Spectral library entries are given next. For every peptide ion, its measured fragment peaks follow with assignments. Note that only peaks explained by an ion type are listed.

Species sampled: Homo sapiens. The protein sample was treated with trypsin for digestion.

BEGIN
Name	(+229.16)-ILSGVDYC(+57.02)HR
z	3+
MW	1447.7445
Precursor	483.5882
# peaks
600.391 (100%) <b4>
343.254 (77%) <b1>
230.170 (73%) <whole tag>
110.071 (69%) <Imm-H>
136.076 (62%) <Imm-Y>
175.119 (58%) <y1>
750.299 (46%) <y5>
472.207 (45%) <y3>
315.260 (38%) <a1>
543.369 (35%) <b3>
635.273 (35%) <y4>
456.338 (34%) <b2>
525.358 (27%) <b3-H2O>
312.177 (23%) <y2>
814.488 (19%) <b6>
295.151 (10%) <y2-NH3>
582.378 (10%) <b4-H2O>
298.097 (9%) <internal C(+57.02)H>
133.043 (9%) <Imm-C(cam)>
733.275 (7%) <y5-NH3>
158.093 (7%) <y1-NH3>
572.399 (5%) <a4>
455.185 (5%) <y3-NH3>
END
How sure: 0.99

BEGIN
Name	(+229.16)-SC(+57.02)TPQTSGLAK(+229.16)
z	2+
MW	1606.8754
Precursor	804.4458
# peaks
230.170 (100%) <whole tag>
1030.609 (71%) <y8>
578.280 (47%) <b3>
376.276 (40%) <y1>
477.232 (38%) <b2>
550.286 (38%) <a3>
447.315 (36%) <y2>
704.449 (18%) <y5>
317.203 (10%) <b1>
449.236 (10%) <a2>
617.419 (10%) <y4>
226.118 (9%) <internal PQ>
END
How sure: 0.99

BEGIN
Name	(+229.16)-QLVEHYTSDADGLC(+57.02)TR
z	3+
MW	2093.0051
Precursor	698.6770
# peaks
110.072 (100%) <Imm-H>
471.313 (29%) <b2>
606.302 (29%) <y5>
570.380 (26%) <b3>
136.076 (23%) <Imm-Y>
358.230 (22%) <b1>
230.171 (18%) <whole tag>
792.371 (12%) <y7>
1095.472 (11%) <y10>
994.433 (8%) <y9>
836.483 (8%) <b5>
175.118 (7%) <y1>
267.109 (4%) <internal EH>
419.174 (4%) <y3-NH3>
330.236 (4%) <a1>
301.129 (4%) <internal HY>
907.394 (3%) <y8>
721.326 (3%) <y6>
102.055 (2%) <Imm-E>
249.096 (2%) <internal EH-H2O>
END
How sure: 0.99

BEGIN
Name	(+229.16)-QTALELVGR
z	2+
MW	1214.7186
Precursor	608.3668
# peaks
772.441 (100%) <b5>
230.170 (67%) <whole tag>
175.119 (52%) <y1>
530.314 (45%) <b3>
885.524 (42%) <b6>
643.398 (40%) <b4>
444.293 (40%) <y4>
358.229 (36%) <b1>
858.504 (31%) <y8>
330.234 (27%) <a1>
158.092 (22%) <y1-NH3>
215.114 (18%) <y2-NH3>
459.277 (17%) <b2>
112.087 (15%) <Imm-R-NH3>
232.140 (15%) <y2>
757.461 (13%) <y7>
314.180 (13%) <y3-NH3>
243.134 (12%) <internal LE>
331.208 (10%) <y3>
102.055 (10%) <Imm-E>
686.419 (9%) <y6>
744.445 (9%) <a5>
984.601 (8%) <b7>
857.534 (7%) <a6>
427.263 (6%) <y4-NH3>
502.318 (6%) <a3>
356.218 (5%) <internal LEL>
755.415 (4%) <b5-NH3>
431.280 (3%) <a2>
157.108 (2%) <y1-H2O>
286.176 (2%) <internal TAL>
268.166 (2%) <internal TAL-H2O>
185.130 (2%) <internal AL>
END
How sure: 0.99